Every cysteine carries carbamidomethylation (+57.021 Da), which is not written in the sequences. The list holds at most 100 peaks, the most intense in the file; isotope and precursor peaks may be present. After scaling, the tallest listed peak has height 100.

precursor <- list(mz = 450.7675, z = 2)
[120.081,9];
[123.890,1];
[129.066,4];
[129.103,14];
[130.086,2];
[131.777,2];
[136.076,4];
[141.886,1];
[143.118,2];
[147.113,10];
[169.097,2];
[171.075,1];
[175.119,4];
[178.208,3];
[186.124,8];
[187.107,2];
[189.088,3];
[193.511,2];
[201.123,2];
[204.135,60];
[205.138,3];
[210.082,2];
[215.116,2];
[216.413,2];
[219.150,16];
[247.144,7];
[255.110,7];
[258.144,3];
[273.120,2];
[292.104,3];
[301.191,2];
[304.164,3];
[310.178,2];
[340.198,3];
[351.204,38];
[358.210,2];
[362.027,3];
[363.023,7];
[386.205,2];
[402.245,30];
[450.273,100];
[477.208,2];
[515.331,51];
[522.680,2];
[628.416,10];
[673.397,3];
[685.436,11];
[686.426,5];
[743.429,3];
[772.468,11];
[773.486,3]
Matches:
1. GASGILGLGR - very strong, 99%
Modified residues: none; Formula: C38H69N13O12; Mass error: +1.8 ppm; Intensity explained: 29%; Backbone bonds with an ion: 6 of 9
Annotated peaks: b2 (129.066), y1 (175.119), y2-NH3 (215.116), b4-H2O (255.110), int. SGI (258.144), b4 (273.120), a5 (358.210), b5 (386.205), y4 (402.245), y5 (515.331), y6 (628.416), y7 (685.436), y8 (772.468)

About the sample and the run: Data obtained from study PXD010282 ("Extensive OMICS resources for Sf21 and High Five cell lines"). Species listed for the study: Spodoptera frugiperda and Trichoplusia ni. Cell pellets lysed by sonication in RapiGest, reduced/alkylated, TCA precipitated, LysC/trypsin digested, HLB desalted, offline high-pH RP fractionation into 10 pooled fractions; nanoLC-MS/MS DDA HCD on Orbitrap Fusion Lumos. Conditions of this sample: strain: High Five; material: cells; extract: tryptic peptides, high pH reversed-phase prefractionated; method: MaxQuant Andromeda peak list, HCD FTMS. Protease used: trypsin. Fragment m/z values are singly charged equivalents where a charge could be assigned, and as recorded otherwise.